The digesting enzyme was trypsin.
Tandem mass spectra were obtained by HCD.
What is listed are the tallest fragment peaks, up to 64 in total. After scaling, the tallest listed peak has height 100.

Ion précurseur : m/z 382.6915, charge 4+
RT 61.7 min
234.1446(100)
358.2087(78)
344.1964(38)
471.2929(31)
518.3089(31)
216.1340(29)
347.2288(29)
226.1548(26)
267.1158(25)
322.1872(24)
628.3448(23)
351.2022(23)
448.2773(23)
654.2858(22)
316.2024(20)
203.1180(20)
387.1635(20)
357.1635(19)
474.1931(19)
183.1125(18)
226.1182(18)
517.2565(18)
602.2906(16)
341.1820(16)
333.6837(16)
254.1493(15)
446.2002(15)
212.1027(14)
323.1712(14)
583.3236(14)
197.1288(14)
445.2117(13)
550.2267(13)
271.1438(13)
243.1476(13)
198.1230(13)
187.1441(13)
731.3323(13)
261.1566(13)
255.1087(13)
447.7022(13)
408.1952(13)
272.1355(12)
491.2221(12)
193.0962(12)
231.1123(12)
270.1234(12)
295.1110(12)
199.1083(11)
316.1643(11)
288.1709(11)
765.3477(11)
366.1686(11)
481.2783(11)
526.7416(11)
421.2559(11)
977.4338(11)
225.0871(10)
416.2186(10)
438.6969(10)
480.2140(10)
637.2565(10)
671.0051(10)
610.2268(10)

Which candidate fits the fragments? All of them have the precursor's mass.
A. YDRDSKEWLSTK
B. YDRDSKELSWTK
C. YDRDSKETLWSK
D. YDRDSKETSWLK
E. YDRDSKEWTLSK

YDRDSKEWTLSK, labeled E. Matched b and y ions per candidate: 5 for A, 4 for B, 5 for C, 4 for D and 7 for E.

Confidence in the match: secure
Explained peaks:
y2	234.1446
y3	347.2288
y4	448.2773
b4	550.2267
b5	637.2565
b6	765.3477
b7++	447.7022
y2-H2O	216.1340
b7-H2O++	438.6969
int(DRD)	387.1635
int(DRDS)	474.1931